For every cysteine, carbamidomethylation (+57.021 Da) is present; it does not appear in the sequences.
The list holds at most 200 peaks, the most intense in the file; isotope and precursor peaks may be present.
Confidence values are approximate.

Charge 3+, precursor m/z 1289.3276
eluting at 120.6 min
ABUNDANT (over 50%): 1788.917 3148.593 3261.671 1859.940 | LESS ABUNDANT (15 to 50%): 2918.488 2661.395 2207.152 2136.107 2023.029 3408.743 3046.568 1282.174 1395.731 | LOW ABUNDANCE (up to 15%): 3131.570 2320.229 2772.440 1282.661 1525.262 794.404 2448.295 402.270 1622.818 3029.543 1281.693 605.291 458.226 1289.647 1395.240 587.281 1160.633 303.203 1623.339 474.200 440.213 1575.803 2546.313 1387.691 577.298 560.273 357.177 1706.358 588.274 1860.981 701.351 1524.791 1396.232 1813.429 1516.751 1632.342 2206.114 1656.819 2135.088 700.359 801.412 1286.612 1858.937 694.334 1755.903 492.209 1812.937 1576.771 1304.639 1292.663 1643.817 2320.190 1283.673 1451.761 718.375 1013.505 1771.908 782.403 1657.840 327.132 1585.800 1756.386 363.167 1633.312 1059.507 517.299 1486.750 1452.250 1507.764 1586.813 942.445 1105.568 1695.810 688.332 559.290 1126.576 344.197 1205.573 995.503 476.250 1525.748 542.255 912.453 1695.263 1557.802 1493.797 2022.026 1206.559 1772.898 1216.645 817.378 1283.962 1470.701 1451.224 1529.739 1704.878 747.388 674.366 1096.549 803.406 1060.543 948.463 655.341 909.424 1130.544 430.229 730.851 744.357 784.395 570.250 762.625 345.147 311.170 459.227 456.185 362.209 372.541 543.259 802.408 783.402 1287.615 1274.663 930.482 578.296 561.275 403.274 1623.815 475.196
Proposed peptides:
1) IENTFLTEEQVNQLALYAPQATVNRIDNYDVVGK (confident, 99%)
Monoisotopic mass: 3864.9534 Da
Cleavages seen: 22 of 33
Protein's organism: Salmonella typhimurium
Neutral mass: 3864.961 Da
Order taken from the database: I1-N3, T7-E8, P19-Q20, A21-V23, N24-I26, N28-Y29, V32-K34
Assignments: y(3) (303.203), int. TFL-H2O (344.197), b(3) (357.177), int. TFL (362.209), int. NTF (363.167), y(4) (402.270), y(4) 13C (403.274), a(4) (430.229), b(4)-H2O (440.213), b(4) (458.226), b(4) 13C (459.227), int. NTFL (476.250), int. ENTF (492.209), y(5) (517.299), a(5) (577.298), b(5)-H2O (587.281), b(5)-NH3 (588.274), b(5) (605.291), b(6)-H2O (700.359), b(6)-NH3 (701.351), b(6) (718.375), y(14)²⁺ (782.403), y(7) (794.404), b(7)-H2O (801.412), y(8) (909.424), y(17)²⁺ (930.482), b(8) (948.463), b(9)-H2O (1059.507), y(21)²⁺ (1160.633), b(10) (1205.573), y(11)-H2O (1274.663), b(11)-H2O (1286.612), b(11)-H2O 13C (1287.615), y(11) (1292.663), b(11) (1304.639), y(25)²⁺ (1395.240), y(25)²⁺ 13C (1395.731), y(25)²⁺ 13C2 (1396.232), y(26)-NH3²⁺ (1451.224), y(29)-NH3²⁺ (1622.818), y(30)²⁺ (1704.878), y(16)-NH3 (1771.908), y(16)-NH3 13C (1772.898), y(16) (1788.917), y(17) (1859.940), y(18) (2023.029), y(19) (2136.107), y(20) (2207.152), y(21) (2320.229), y(22) (2448.295), y(24) (2661.395), y(25)-NH3 (2772.440), y(26) (2918.488), y(27)-H2O (3029.543), y(28)-NH3 (3131.570), y(28) (3148.593), y(29) (3261.671), y(30) (3408.743)

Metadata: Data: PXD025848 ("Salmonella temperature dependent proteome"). Taxonomy: Salmonella enterica subsp. enterica serovar Typhimurium str. 14028S. The study examines how Salmonella Typhimurium adapts its proteome to growth outside the host, combining nutrient-rich (LB) or minimal (PCN) medium with growth temperatures from 8 °C to 37 °C. Whole-cell lysates of wild-type cultures at late-log phase were analysed by label-free quantification, with three biological replicates per condition. Each lower temperature was compared with 37 °C in the same medium. Sample conditions: strain: 14028s (NCTC 12023); genotype: wild type; material: whole cell lysate; treatment: growth temperature 20 °C; medium: LB medium. Protease: trypsin. Tandem mass spectra were obtained on Q Exactive.